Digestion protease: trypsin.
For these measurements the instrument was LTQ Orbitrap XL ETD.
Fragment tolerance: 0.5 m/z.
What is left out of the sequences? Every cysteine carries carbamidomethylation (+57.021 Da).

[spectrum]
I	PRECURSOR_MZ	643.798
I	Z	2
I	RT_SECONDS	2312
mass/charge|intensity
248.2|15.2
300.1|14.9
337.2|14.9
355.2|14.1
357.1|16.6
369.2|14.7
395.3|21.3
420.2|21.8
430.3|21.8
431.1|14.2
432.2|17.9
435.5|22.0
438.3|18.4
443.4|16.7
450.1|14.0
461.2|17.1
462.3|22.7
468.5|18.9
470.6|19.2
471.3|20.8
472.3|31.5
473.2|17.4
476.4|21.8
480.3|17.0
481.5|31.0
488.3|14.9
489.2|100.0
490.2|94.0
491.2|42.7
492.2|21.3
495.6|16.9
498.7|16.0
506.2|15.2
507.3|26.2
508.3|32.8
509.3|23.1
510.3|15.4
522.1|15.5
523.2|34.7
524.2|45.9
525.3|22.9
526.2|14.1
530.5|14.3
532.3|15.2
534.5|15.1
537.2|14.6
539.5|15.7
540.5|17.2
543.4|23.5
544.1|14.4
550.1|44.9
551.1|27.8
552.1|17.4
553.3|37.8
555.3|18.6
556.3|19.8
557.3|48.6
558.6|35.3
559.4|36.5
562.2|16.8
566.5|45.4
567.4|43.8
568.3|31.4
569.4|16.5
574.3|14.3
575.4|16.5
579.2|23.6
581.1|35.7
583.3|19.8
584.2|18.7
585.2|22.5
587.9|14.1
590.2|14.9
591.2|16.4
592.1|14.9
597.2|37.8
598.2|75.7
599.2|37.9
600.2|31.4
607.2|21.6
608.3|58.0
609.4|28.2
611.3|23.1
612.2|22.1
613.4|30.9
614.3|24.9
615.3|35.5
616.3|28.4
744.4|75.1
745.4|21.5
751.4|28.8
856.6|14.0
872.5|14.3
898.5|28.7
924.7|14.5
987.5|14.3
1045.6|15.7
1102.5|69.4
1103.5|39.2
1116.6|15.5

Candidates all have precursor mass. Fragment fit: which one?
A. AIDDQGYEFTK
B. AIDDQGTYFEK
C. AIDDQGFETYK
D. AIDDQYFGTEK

A, i.e. AIDDQGYEFTK. b and y ions matched to peaks: 12 for A, 9 for B, 10 for C and 9 for D.

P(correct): 99%
Fragment ions:
mz,ion
248.2,y2
395.3,y3
524.2,y4
744.4,y6
872.5,y7
987.5,y8
1102.5,y9
608.3,y10^2
300.1,b3
543.4,b5
507.3,y4-17
1103.5,y9+i